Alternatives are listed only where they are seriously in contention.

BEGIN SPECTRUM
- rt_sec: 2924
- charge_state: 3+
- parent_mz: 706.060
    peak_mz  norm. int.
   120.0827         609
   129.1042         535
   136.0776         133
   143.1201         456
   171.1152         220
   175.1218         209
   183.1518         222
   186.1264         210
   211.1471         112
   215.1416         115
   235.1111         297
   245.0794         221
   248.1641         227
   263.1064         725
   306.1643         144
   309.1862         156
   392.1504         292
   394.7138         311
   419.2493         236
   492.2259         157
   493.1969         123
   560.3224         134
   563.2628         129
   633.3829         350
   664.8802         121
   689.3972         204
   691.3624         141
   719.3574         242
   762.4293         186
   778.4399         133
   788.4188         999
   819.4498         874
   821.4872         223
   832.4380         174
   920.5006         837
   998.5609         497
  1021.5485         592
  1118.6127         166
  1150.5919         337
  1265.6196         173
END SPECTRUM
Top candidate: LN(-nh3)GSHAGVLTGKPIPMGGSLAR
Estimated confidence: outside chance, 35%
Lower-ranked matches: nothing close
Annotation:
m/z 175.12: y1
m/z 394.71: y8++
m/z 492.23: b5
m/z 560.32: y6
m/z 563.26: b6
m/z 664.88: b14++
m/z 691.36: y7
m/z 719.36: b8
m/z 788.42: y8
m/z 832.44: b9
m/z 998.56: y10
m/z 1118.61: b12

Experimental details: Sample details: material: bacterial cells; medium: meat simulation medium; time: exponential growth phase. Digested with trypsin. MS2 spectra: HCD, acquired on Q Exactive HF-X.